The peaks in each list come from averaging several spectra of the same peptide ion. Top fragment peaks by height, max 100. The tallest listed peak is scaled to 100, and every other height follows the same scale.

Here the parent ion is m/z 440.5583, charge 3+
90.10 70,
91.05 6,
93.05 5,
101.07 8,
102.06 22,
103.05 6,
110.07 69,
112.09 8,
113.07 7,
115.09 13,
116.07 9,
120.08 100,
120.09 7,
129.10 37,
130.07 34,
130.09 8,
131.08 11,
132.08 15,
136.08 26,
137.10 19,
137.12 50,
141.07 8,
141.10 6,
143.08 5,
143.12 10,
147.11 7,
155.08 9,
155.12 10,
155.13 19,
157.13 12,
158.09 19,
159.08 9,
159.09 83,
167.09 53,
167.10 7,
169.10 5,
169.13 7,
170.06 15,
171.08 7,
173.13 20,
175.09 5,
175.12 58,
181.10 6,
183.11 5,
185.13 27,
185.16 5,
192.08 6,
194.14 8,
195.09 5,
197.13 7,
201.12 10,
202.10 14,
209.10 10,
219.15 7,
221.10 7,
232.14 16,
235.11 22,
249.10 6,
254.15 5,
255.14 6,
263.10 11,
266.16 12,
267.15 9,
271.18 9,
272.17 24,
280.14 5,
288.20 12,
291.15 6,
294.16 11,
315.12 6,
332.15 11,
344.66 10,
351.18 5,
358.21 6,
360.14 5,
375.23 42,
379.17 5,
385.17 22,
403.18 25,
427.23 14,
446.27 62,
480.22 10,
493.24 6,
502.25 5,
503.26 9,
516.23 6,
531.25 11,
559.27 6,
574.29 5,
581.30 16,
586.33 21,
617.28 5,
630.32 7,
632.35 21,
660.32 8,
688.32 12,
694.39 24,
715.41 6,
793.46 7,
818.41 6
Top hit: AHH[Carbamidomethyl]VGEWASLR 70% / AH[Carbamidomethyl]HVGEWASLR 15% / [Carbamidomethyl]-AHHVGEWASLR 10%
Source protein: Uncharacterized protein YccJ (yccJ, P0AB14)
Labelled peaks (best match): y1 at 175.12; y2 at 288.20; y3 at 375.23; y4 at 446.27; y5 at 632.35; y7 at 818.41; b2 at 209.10; b3 at 403.18; b3++ at 202.10; b4 at 502.25; b5 at 559.27; b5++ at 280.14; b6 at 688.32; b6++ at 344.66; y1-NH3 at 158.09; y2-NH3 at 271.18; y3-NH3 at 358.21; b3-H2O at 385.17; a6 at 660.32; H[Carbamidomethyl]VG internal at 351.18; H[Carbamidomethyl]VGE internal at 480.22; Imm-E at 102.06; Imm-H at 110.07; Imm-R-NH3 at 112.09; Imm-W at 159.09

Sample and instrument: The biological material was derived from Escherichia coli. The method of fragmentation was HCD.